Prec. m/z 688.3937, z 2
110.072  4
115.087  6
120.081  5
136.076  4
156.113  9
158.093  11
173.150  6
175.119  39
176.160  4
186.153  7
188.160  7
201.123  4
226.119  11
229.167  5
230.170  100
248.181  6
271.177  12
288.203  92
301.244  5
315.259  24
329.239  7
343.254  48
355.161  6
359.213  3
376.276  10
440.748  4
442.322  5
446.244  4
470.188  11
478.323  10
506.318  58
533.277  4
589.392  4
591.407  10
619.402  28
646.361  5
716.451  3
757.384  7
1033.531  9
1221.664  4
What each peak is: Imm-Y (136.076), y(1)-NH3 (158.093), y(1) (175.119), internal PQ (226.119), cleaved tag (230.170), y(2)-NH3 (271.177), y(2) (288.203), a(1) (315.259), b(1) (343.254), internal PQE (355.161), internal PQED (470.188), a(2) (478.323), b(2) (506.318), a(3) (591.407), b(3) (619.402), b(4) (716.451), y(6) (757.384), y(8) (1033.531)
Shortlist:
1. (tmt)-IYIPQEDLR - confident
Modifications: a TMT 6/10/11-plex tag on the N-terminus; Theoretical neutral mass: 1374.7710 Da; Error: +1.3 ppm; Share of listed intensity explained: 80%; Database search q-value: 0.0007; Species: Emiliania huxleyi; Observed mass: 1374.773 Da; Order not shown by the fragments: Q5-D7

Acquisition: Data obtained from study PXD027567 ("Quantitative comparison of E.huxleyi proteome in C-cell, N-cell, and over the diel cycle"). The sample under study is from Emiliania huxleyi. The proteins underwent trypsin digestion. Measured on Q Exactive HF (HCD).